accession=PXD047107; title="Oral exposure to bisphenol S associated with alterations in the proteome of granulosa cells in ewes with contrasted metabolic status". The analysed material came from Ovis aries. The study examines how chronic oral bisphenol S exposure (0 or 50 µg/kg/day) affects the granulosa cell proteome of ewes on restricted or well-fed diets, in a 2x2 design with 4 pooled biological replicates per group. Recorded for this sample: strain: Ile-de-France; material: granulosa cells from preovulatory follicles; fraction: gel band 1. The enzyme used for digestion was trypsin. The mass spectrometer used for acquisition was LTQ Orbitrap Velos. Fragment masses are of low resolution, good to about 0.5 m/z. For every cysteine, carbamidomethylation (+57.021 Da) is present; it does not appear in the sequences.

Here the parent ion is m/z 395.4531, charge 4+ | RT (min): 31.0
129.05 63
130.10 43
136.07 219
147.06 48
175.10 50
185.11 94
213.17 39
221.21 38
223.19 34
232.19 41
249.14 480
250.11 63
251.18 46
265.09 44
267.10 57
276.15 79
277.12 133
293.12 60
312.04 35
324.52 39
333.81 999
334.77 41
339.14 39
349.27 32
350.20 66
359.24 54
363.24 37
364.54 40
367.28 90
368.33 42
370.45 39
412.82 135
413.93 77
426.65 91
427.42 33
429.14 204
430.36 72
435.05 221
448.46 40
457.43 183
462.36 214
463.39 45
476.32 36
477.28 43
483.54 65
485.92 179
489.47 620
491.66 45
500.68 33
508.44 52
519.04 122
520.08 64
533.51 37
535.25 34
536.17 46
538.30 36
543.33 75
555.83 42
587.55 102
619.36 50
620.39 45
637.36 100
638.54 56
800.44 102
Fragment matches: y5 2+ (333.81); y12 3+ (489.47); a2 (249.14); y11 3+ (435.05); imm(Y) (136.07); y8 2+ (462.36); b8 2+ (457.43); b2 (277.12); y9 2+ (519.04); y10 2+ (587.55); y7 2+ (426.65); b4 (543.33); y1 (147.06)
Best match: LYEHIAADDRFTK - almost certain
PTMs: none | Elemental formula: C71H107N19O22 | Monoisotopic mass: 1577.7838 Da | Precursor mass error: -0.3 ppm | Share of listed intensity explained: 54% | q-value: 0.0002 | Neutral mass: 1577.783 Da